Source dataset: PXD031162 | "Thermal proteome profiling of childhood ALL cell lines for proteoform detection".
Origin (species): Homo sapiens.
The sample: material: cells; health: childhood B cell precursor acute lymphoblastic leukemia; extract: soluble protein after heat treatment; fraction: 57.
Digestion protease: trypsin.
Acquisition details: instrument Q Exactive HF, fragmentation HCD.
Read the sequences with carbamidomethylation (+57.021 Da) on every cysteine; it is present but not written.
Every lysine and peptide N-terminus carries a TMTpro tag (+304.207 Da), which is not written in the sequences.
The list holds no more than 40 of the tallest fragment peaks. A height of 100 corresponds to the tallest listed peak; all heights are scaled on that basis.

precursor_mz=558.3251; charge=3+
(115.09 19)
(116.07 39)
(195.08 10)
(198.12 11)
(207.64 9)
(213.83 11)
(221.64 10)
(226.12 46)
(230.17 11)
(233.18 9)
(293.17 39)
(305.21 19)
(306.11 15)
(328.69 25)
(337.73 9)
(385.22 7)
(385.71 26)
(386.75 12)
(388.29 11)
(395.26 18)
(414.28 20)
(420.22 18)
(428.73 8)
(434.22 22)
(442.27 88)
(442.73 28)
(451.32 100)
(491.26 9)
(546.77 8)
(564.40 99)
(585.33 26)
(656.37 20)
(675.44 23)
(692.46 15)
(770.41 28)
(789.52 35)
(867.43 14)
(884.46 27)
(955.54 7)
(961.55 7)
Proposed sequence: HE[Methyl]ANNPQLK (prob. 90%)
Calculated monoisotopic mass: 1671.9553 Da; Mass error: -1.1 ppm; Share of listed intensity explained: 80%; Bonds covered: 8 of 8; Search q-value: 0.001; Protein match: Stress-induced-phosphoprotein 1 (STIP1, P31948); Position in protein: 101-109; Measured neutral mass: 1671.953 Da; Residues whose order the peaks leave open: none
Annotation:
- internal PQ-CO, 198.12
- b1++, 221.64
- internal PQ, 226.12
- b2++, 293.17
- intact tag, 305.21
- b3++, 328.69
- b4++, 385.71
- y4-NH3++, 386.75
- y4++, 395.26
- a1, 414.28
- b5-NH3++, 434.22
- b1, 442.27
- b5++, 442.73
- y1, 451.32
- b6++, 491.26
- b7-NH3++, 546.77
- y2, 564.40
- b2, 585.33
- b3, 656.37
- y3-NH3, 675.44
- y3, 692.46
- b4, 770.41
- y4, 789.52
- b5-NH3, 867.43
- b5, 884.46